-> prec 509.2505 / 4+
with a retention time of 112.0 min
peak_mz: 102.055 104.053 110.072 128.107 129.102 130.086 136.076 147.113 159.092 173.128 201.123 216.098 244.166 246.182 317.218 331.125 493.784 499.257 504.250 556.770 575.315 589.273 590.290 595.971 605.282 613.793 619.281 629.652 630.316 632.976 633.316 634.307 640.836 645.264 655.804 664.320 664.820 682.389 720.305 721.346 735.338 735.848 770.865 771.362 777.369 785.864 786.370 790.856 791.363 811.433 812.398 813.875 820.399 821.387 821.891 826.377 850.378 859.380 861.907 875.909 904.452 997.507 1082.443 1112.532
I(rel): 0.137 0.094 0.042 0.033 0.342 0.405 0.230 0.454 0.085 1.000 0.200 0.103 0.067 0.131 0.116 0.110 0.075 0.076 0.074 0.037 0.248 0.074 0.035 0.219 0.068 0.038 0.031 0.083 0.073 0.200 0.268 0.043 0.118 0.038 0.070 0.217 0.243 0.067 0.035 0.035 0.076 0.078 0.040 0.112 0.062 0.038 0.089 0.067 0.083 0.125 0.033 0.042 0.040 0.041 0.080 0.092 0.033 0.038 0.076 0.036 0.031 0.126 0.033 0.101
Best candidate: M(ox)TGRYEMYARELAEAVK (85%); or MTGRYEM(ox)YARELAEAVK (10%)
Modifications: oxidation on M1
Elemental formula: C87H140N24O28S2
Theoretical neutral mass: 2032.9710 Da
Error: +0.9 ppm
Matched intensity: 36%
Taxon: Homo sapiens
Precursor neutral mass: 2032.973 Da
Ion assignments (best match):
y1: 147.113
y2: 246.182
y3: 317.218
y9++: 493.784
y10++: 575.315
y11++: 640.836
y15+++: 595.971
y16+++: 629.652
b14++: 859.380
y1-H2O: 129.102
y1-NH3: 130.086
b13-H2O++: 785.864
b14-H2O++: 850.378
imm E: 102.055
imm M: 104.053
imm Y: 136.076

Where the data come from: Source organism: Homo sapiens. Experimental condition: method: Q Exactive, LC-MS/MS. Digested with trypsin. The peptide ions were fragmented by HCD.